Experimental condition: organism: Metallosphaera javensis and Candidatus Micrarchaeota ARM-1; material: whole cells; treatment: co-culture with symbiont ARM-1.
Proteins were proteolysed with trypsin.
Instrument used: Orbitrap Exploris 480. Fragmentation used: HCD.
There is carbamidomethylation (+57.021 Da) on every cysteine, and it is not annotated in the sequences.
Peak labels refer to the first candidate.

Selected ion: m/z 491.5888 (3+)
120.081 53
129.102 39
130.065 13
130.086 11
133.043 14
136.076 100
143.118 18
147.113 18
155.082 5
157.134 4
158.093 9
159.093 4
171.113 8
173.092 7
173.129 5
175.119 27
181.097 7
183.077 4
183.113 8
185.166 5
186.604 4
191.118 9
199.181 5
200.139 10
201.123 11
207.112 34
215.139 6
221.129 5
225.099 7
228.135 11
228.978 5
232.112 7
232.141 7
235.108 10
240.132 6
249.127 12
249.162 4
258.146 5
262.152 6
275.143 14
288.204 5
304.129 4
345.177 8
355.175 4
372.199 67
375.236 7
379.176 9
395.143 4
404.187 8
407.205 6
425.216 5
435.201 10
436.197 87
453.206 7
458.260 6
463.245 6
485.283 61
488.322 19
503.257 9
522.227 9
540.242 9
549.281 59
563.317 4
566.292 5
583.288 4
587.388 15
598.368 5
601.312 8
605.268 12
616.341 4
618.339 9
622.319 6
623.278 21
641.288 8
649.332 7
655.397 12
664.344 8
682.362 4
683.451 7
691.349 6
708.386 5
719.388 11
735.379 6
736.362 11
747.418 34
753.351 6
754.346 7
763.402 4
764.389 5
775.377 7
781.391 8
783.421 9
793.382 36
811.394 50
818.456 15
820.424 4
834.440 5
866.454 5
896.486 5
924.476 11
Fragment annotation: 175.119 is y1; 232.141 is y2; 379.176 is y3; 436.197 is y4; 549.281 is y5; 275.143 is y5++; 719.388 is y7; 453.206 is b4; 540.242 is b5; 641.288 is b6; 811.394 is b8; 924.476 is b9; 158.093 is y1-NH3; 372.199 is y4-CH4SO; 485.283 is y5-CH4SO; 598.368 is y6-CH4SO; 458.260 is y9-H2O++; 435.201 is b4-H2O; 522.227 is b5-H2O; 623.278 is b6-H2O; 736.362 is b7-H2O; 793.382 is b8-H2O; 201.123 is a2; 425.216 is a4; 896.486 is a9
Match: EVSHSTLGILGM(ox)GR - 99%
Modifications: oxidation on M12 | Precursor error: -0.5 ppm | Share of listed intensity explained: 41% | Observed mass: 1471.745 Da | Order not shown by the fragments: E1-H4